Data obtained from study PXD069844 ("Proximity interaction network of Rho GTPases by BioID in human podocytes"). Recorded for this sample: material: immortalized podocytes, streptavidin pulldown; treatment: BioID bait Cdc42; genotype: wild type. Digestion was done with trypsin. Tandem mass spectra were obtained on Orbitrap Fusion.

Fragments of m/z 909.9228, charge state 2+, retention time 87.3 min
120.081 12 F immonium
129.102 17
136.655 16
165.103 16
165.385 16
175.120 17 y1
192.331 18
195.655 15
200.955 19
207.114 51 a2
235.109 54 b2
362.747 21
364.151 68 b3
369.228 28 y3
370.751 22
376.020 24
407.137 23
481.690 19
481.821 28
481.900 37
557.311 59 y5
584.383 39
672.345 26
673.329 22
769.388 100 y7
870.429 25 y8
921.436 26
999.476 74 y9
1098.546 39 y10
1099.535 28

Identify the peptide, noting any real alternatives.
SFEVEEVETPN[Deamidated]STPPR
ID confidence: almost certain, 98%

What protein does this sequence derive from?
Septin-9 (SEPTIN9, Q9UHD8), residues 30 to 45.

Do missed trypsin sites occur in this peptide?
None were missed.